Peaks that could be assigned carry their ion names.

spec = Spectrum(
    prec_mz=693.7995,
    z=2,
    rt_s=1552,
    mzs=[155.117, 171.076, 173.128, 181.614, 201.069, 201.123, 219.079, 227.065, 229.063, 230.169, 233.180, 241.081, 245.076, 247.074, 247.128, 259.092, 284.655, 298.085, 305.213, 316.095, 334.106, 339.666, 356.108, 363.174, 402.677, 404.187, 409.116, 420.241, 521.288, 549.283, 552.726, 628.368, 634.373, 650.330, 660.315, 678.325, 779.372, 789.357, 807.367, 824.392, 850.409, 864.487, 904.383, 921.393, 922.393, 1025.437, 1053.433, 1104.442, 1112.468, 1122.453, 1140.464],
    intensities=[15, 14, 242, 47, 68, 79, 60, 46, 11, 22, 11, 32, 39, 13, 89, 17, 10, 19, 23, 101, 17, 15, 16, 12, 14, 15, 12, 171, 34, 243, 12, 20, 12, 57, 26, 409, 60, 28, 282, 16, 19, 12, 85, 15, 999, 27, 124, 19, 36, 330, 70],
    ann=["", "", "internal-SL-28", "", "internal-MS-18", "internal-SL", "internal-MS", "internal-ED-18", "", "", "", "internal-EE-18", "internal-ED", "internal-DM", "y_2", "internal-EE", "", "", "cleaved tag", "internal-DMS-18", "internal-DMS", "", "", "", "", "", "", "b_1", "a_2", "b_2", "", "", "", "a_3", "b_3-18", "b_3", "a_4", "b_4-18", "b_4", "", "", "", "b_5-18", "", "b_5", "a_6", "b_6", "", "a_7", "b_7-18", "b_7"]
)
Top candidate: (tmtpro)-DEEEDMSLD [near certain]
Formula: C49[13C]7H88N10[15N]2O26S | Theoretical neutral mass: 1385.5829 Da | Precursor mass error: +1.1 ppm | Intensity explained: 91% | Bonds covered: 7 of 8 | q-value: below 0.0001 | Protein's organism: Homo sapiens | Order taken from the database: L8-D9

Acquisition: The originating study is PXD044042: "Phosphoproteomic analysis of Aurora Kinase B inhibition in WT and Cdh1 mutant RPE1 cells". The sample was prepared from Homo sapiens. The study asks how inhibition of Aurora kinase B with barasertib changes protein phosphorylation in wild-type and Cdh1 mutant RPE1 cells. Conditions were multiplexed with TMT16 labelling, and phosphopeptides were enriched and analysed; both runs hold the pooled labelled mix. Recorded for this sample: strain: RPE1; material: cells; tmt mix: wild type and Cdh1 mutant, barasertib and untreated. Protease: trypsin. Fragmentation was carried out by HCD, with Orbitrap Eclipse as the instrument.